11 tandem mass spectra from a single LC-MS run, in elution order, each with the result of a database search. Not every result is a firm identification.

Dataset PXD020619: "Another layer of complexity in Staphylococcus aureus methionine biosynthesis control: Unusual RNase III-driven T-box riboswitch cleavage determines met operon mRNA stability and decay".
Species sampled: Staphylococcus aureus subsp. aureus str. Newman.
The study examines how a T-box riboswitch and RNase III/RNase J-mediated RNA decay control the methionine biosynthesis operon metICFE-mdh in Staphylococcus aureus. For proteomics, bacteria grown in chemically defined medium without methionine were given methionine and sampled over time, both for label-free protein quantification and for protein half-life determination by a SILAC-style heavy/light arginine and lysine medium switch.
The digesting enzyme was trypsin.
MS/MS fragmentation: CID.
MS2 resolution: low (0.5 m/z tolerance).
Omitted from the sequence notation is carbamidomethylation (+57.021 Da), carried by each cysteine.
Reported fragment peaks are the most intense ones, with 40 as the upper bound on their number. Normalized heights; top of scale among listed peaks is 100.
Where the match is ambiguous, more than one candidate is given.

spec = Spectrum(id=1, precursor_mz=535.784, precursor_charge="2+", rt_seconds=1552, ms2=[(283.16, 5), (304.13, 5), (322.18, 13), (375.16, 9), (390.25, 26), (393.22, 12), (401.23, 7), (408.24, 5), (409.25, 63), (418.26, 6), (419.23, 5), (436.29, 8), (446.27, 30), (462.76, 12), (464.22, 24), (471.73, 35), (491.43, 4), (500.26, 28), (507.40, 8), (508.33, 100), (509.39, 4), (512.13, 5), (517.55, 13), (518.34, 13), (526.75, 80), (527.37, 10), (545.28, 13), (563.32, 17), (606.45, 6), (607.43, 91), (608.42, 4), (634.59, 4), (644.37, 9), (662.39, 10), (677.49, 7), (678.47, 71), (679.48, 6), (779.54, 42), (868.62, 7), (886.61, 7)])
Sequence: AGYTAVVSHR[Label:13C(6)15N(4)]
Reliability: 99%
Competing matches: none
PTMs: a heavy SILAC label on R10; Monoisotopic mass: 1069.5544 Da; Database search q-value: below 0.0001
Fragment matches: 322.18 y_2, 409.25 y_3, 508.33 y_4, 607.43 y_5, 678.47 y_6, 779.54 y_7, 390.25 y_7^2, 471.73 y_8^2, 500.26 y_9^2, 393.22 b_4, 464.22 b_5, 563.32 b_6, 662.39 b_7, 886.61 b_9, 462.76 y_8-H2O^2, 375.16 b_4-H2O, 446.27 b_5-H2O, 545.28 b_6-H2O, 644.37 b_7-H2O, 436.29 a_5, 526.75 p-H2O^2, 509.39 y_4 M+1, 608.42 y_5 M+1, 679.48 y_6 M+1

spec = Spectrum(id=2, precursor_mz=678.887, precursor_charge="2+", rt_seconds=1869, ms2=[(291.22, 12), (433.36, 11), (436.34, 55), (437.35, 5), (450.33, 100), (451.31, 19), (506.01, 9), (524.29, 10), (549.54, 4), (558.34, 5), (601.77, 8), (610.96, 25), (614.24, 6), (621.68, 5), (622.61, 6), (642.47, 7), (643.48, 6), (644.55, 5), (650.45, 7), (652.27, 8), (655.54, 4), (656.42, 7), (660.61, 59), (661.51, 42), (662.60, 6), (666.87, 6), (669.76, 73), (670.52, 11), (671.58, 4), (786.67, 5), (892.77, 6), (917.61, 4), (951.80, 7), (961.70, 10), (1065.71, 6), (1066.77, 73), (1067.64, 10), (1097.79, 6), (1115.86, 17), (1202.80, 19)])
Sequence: LQSELDR[Label:13C(6)15N(4)]VDK[Label:13C(6)15N(2)]K[Label:13C(6)15N(2)]
Reliability: 99%
Competing matches: none
PTMs: a heavy SILAC label on R7, a heavy SILAC label on K10 and a heavy SILAC label on K11; Monoisotopic mass: 1355.7619 Da; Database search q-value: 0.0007
Fragment matches: 786.67 y_6, 450.33 y_7^2, 1115.86 y_9, 622.61 y_10^2, 951.80 b_8, 1066.77 b_9, 1202.80 b_10, 506.01 y_8-H2O^2, 1097.79 y_9-H2O, 549.54 y_9-H2O^2, 669.76 p-H2O^2, 1067.64 b_9 M+1

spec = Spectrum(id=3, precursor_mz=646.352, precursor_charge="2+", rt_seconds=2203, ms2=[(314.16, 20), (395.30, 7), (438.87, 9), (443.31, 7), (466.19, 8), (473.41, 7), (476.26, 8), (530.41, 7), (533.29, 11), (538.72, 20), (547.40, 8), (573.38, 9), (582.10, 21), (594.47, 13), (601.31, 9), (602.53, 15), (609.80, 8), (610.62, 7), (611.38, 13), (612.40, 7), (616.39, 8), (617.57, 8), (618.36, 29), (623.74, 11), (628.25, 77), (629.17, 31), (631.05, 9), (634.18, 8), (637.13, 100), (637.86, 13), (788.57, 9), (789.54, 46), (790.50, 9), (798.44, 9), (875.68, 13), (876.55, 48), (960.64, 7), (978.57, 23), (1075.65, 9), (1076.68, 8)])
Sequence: GASSLSPLK[Label:13C(6)15N(2)]EER[Label:13C(6)15N(4)]
Reliability: 99%
Competing matches: none
PTMs: a heavy SILAC label on K9 and a heavy SILAC label on R12; Monoisotopic mass: 1290.6898 Da; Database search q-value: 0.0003
Fragment matches: 314.16 y_2, 443.31 y_3, 789.54 y_6, 395.30 y_6^2, 876.55 y_7, 438.87 y_7^2, 978.57 b_10, 960.64 b_10-H2O, 637.13 p-H2O^2, 790.50 y_6 M+1

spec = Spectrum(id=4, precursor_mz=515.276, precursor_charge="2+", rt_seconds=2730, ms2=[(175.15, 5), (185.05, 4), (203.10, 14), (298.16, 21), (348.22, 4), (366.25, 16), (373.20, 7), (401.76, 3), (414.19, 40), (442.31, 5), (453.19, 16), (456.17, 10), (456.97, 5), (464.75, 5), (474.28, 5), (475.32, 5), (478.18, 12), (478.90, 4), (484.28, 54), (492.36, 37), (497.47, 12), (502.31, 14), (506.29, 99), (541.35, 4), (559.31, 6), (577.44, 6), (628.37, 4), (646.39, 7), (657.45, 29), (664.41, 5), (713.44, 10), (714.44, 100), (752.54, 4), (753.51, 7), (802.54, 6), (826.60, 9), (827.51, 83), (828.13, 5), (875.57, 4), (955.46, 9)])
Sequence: TTIGFGSPNK[Label:13C(6)15N(2)]
Reliability: 99%
Competing matches: none
PTMs: a heavy SILAC label on K10; Monoisotopic mass: 1028.5382 Da; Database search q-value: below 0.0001
Fragment matches: 366.25 y_3, 453.19 y_4, 657.45 y_6, 714.44 y_7, 827.51 y_8, 414.19 y_8^2, 464.75 y_9^2, 203.10 b_2, 373.20 b_4, 577.44 b_6, 664.41 b_7, 875.57 b_9, 348.22 y_3-H2O, 185.05 b_2-H2O, 298.16 b_3-H2O, 502.31 b_5-H2O, 559.31 b_6-H2O, 646.39 b_7-H2O, 175.15 a_2, 492.36 a_5 or y_5-H2O, 506.29 p-H2O^2

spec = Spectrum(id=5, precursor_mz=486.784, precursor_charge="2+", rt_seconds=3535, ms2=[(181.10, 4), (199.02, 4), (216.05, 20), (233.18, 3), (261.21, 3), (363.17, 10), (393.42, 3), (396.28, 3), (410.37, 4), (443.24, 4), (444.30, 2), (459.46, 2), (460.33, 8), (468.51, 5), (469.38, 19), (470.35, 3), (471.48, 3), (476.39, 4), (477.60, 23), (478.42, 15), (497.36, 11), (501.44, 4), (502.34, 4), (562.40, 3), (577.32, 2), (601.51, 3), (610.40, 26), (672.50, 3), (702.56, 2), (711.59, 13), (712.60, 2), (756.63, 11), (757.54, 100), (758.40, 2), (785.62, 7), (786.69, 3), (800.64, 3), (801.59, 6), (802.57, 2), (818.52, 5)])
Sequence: SQFLTQLK[Label:13C(6)15N(2)]
Reliability: 99%
Competing matches: none
PTMs: a heavy SILAC label on K8; Monoisotopic mass: 971.5531 Da; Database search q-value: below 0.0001
Fragment matches: 396.28 y_3, 497.36 y_4, 610.40 y_5, 757.54 y_6, 216.05 b_2, 363.17 b_3, 476.39 b_4, 577.32 b_5, 818.52 b_7, 199.02 b_2-NH3, 477.60 p-H2O^2, 758.40 y_6 M+1

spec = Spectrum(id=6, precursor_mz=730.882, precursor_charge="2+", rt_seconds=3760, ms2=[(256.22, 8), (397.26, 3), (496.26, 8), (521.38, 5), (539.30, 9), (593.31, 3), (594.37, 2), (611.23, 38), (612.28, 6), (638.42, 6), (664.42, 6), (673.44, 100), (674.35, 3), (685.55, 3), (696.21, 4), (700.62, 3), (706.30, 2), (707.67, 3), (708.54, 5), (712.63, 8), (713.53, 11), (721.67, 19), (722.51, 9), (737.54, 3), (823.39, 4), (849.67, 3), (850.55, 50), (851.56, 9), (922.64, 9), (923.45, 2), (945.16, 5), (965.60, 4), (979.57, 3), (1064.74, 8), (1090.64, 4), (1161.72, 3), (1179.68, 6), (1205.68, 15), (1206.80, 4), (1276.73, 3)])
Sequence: DR[Label:13C(6)15N(4)]DVDIVVGPEAR[Label:13C(6)15N(4)]
Reliability: 99%
Competing matches: none
PTMs: a heavy SILAC label on R2 and a heavy SILAC label on R13; Monoisotopic mass: 1459.7534 Da; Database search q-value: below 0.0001
Fragment matches: 256.22 y_2, 539.30 y_5, 638.42 y_6, 737.54 y_7, 850.55 y_8, 965.60 y_9, 1064.74 y_10, 1179.68 y_11, 673.44 y_12^2, 397.26 b_3, 496.26 b_4, 611.23 b_5, 823.39 b_7, 922.64 b_8, 979.57 b_9, 1205.68 b_11, 1276.73 b_12, 521.38 y_5-H2O, 1161.72 y_11-H2O, 664.42 y_12-H2O^2, 593.31 b_5-H2O, 706.30 b_6-H2O, 721.67 p-H2O^2, 612.28 b_5 M+1, 851.56 y_8 M+1, 923.45 b_8 M+1, 1206.80 b_11 M+1

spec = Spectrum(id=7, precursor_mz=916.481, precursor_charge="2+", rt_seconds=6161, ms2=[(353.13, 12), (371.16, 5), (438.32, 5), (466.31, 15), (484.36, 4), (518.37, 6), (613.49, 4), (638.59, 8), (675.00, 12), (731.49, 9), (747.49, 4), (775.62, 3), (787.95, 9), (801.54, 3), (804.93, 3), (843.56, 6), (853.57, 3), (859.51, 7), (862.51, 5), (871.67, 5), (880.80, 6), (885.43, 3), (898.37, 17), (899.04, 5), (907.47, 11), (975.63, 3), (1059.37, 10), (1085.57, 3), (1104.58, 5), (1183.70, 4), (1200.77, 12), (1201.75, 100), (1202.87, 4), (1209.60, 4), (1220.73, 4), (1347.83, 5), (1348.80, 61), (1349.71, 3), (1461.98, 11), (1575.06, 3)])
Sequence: unknown

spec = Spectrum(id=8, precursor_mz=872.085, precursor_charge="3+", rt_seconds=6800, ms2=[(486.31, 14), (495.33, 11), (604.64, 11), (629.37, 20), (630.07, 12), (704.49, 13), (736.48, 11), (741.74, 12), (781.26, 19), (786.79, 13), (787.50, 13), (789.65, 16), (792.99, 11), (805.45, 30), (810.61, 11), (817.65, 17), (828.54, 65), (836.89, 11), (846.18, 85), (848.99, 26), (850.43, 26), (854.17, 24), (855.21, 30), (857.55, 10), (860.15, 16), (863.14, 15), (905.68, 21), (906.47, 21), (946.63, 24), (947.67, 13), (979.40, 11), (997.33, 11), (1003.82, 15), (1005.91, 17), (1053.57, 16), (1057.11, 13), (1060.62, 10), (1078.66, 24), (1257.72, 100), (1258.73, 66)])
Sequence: GATCTISNIGSAGGQWFTPVINHPE
Reliability: 90%
Competing matches: none
PTMs: only the fixed ones; Monoisotopic mass: 2613.2282 Da
Fragment matches: 1053.57 y_9, 741.74 y_13^2, 848.99 y_16^2, 1005.91 y_19^2, 781.26 b_16^2, 855.21 b_17^2, 1003.82 b_20^2, 846.18 b_17-H2O^2, 787.50 y_7-H2O or b_8-H2O, 805.45 y_7 or b_8, 905.68 y_17^2 or b_18^2

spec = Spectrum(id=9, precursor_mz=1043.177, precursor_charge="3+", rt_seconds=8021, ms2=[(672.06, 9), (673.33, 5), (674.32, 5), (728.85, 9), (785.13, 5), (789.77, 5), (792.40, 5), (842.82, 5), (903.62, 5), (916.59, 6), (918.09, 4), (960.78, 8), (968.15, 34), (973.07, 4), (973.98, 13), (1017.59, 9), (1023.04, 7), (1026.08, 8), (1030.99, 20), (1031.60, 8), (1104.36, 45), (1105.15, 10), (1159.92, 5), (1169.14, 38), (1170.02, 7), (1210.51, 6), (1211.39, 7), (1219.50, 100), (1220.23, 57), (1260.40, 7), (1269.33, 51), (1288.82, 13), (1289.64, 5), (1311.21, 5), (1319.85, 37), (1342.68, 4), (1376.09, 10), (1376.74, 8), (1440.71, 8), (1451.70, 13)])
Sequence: FTELTVTEFDNFVQNPSLESHYFQVK[Label:13C(6)15N(2)]
Reliability: 90%
Competing matches: none
PTMs: a heavy SILAC label on K26; Monoisotopic mass: 3126.5066 Da; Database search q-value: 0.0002
Fragment matches: 1342.68 y_11, 672.06 y_11^2, 728.85 y_12^2, 973.07 y_16^2, 1030.99 y_17^2, 1104.36 y_18^2, 1219.50 y_20^2, 1376.09 y_23^2, 792.40 b_7, 673.33 b_6-H2O

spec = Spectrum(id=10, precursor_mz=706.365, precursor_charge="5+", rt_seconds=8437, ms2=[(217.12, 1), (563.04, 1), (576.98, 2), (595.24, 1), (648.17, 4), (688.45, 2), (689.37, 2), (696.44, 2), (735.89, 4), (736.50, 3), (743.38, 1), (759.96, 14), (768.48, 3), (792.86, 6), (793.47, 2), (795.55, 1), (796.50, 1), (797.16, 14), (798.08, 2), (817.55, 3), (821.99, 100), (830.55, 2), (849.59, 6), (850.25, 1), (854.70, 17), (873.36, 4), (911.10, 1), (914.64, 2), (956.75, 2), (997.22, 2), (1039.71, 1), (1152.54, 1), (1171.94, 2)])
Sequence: LMVDMAHIAGLVAAGLHPNPVEYADFVTTTTHK[Label:13C(6)15N(2)]
Reliability: 90%
Competing matches: none
PTMs: a heavy SILAC label on K33; Monoisotopic mass: 3526.7832 Da; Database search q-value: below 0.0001
Fragment matches: 696.44 y_6, 914.64 y_16^2, 759.96 y_21^3, 792.86 y_22^3, 830.55 y_23^3, 849.59 y_24^3, 873.36 y_25^3

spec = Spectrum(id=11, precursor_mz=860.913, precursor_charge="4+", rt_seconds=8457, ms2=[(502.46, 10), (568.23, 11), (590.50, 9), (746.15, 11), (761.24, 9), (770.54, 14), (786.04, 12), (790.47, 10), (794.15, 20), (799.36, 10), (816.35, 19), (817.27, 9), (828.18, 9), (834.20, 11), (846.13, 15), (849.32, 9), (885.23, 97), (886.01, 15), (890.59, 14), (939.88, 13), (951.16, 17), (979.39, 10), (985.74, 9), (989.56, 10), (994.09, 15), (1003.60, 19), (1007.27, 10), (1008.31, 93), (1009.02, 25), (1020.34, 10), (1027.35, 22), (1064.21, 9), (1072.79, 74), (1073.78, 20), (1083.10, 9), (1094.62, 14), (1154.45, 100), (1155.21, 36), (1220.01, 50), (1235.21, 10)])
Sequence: QTVTSLMEIMYEDMPQNLAEQYEIYK[Label:13C(6)15N(2)]EK[Label:13C(6)15N(2)]
Reliability: 90%
Competing matches: none
PTMs: a heavy SILAC label on K26 and a heavy SILAC label on K28; Monoisotopic mass: 3439.6208 Da; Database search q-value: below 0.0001
Fragment matches: 885.23 y_14^2, 590.50 y_14^3, 1008.31 y_16^2, 1072.79 y_17^2, 1154.45 y_18^2, 1220.01 y_19^2, 761.24 b_7, 890.59 b_8, 1003.60 b_9